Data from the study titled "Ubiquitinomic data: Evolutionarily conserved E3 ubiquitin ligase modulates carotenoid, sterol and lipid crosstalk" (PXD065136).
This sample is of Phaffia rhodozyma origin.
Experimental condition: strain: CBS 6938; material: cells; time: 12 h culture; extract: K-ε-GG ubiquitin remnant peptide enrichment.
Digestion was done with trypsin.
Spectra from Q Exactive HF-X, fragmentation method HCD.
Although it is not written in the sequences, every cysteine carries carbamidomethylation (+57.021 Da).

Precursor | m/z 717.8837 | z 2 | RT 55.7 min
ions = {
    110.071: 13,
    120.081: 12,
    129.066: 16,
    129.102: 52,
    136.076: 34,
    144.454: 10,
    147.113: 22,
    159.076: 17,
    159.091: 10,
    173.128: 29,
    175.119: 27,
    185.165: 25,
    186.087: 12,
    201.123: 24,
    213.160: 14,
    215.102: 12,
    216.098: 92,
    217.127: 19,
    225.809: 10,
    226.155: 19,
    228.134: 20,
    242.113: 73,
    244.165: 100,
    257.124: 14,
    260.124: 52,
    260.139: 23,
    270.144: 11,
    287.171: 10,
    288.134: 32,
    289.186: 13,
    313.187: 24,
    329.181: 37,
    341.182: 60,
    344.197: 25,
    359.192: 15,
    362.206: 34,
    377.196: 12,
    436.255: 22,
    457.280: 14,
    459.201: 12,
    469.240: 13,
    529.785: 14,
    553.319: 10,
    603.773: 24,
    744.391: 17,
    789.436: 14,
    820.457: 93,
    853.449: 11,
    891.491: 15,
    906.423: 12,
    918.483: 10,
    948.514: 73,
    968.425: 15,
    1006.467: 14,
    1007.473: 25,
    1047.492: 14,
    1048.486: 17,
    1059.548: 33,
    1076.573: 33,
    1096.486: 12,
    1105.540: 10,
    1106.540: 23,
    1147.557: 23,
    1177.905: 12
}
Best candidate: SATVQGAPTSVFAAK
Estimated confidence: 0.99
Modifications: none; Elemental formula: C63H103N17O21; Mass error: +1.0 ppm; Bonds covered: 10 of 14; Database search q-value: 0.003; Source protein: Isocitrate dehydrogenase [NAD] subunit 2, mitochondrial (IDH, A0A0F7SJG1); Precursor neutral mass: 1433.753 Da; Peptide ends: one end was not made by the enzyme
Identified fragments: 120.08 [imm. F] | 129.10 [y(1)-H2O] | 147.11 [y(1)] | 159.08 [b(2)] | 201.12 [y(2)-NH3] | 242.11 [b(3)-H2O] | 257.12 [int. QGA] | 260.12 [b(3)] | 270.14 [int. APT] | 289.19 [y(3)] | 329.18 [int. TVQ] | 341.18 [b(4)-H2O] | 359.19 [b(4)] | 362.21 [y(7)(2+)] | 436.26 [y(4)] | 469.24 [b(5)-H2O] | 529.79 [y(11)-H2O(2+)] | 820.46 [y(8)] | 891.49 [y(9)] | 948.51 [y(10)] | 1059.55 [y(11)-NH3] | 1076.57 [y(11)]